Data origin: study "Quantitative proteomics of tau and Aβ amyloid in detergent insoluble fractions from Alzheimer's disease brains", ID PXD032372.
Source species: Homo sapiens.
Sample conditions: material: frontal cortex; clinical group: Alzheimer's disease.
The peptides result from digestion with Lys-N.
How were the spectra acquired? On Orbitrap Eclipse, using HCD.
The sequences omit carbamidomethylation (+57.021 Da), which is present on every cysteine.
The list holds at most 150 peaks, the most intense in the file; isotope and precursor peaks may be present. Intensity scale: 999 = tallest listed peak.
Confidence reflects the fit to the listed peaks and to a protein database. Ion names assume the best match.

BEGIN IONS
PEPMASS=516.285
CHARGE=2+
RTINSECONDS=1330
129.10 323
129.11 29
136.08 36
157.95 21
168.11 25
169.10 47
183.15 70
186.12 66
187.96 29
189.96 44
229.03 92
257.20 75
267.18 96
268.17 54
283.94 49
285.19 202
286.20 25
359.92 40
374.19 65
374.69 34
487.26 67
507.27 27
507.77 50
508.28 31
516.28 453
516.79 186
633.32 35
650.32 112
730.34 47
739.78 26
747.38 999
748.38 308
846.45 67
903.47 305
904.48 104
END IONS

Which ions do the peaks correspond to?
129.11 [imm R] | 136.08 [imm Y] | 168.11 [b2-H2O] | 169.10 [b2-NH3] | 186.12 [b2] | 257.20 [a3] | 267.18 [b3-H2O] | 268.17 [b3-NH3] | 285.19 [b3] | 286.20 [b3 M+1] | 374.19 [y6++] | 374.69 [y6++ M+1] | 487.26 [y4] | 507.77 [parent-NH3++] | 508.28 [parent-NH3++ M+1] | 516.28 [parent++] | 516.79 [parent++ M+1] | 650.32 [y5] | 747.38 [y6] | 748.38 [y6 M+1] | 846.45 [y7] | 903.47 [y8] | 904.48 [y8 M+1]

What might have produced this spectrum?
KGVPYSQRP (prob. 0.99)

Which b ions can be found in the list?
b2 and b3.

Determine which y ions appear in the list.
y4, y5, y6, y7 and y8.

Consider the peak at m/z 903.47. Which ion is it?
m/z 903.47 corresponds to y8, i.e. the last 8 residues (GVPYSQRP), charge 1+.

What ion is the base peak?
m/z 747.38 is due to y6, that is, the last 6 residues (PYSQRP), charge 1+.